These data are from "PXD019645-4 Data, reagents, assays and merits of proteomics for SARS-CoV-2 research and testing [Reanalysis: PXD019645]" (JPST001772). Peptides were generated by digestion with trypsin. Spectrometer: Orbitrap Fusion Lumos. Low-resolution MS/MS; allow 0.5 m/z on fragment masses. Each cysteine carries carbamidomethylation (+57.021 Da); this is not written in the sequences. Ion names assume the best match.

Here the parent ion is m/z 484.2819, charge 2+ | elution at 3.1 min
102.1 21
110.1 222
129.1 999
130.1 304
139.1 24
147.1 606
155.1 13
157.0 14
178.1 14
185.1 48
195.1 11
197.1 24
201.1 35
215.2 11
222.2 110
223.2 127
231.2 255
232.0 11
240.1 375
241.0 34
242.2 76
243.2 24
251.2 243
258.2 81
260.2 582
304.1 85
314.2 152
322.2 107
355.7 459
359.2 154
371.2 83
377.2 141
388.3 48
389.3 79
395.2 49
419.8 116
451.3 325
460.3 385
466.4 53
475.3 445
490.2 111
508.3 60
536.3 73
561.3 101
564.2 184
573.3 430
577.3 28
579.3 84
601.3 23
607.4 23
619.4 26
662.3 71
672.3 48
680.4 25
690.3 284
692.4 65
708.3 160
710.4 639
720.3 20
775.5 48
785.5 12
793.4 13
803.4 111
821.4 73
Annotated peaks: y(1) +K 147.1; y(2) +I 260.2; y(3) +E 389.3; y(4) +A 460.3; y(5) +L 573.3; y(6) +H 710.4; y(6) 2+ 355.7; y(7) 2+ +K 419.8; b(2) +EK 258.2; b(3) +H 395.2; b(4) +L 508.3; b(5) +A 579.3; b(6) +E 708.3; b(7) +I 821.4; y(1)-H2O 129.1; y(2)-H2O 242.2; y(3)-H2O 371.2; y(6)-H2O 692.4; b(2)-H2O 240.1; b(3)-H2O 377.2; b(4)-H2O 490.2; b(5)-H2O 561.3; b(6)-H2O 690.3; b(7)-H2O 803.4; a(1) 102.1; a(6) 680.4; precursor-H2O 2+ 475.3; imm H 110.1
Matches:
1. EKHLAEIK (99%)
Calculated mass: 966.5498 Da; Precursor error: -0.6 ppm; Cleavages seen: 7 of 7; Precursor neutral mass: 966.549 Da; Stretches of unproven order: none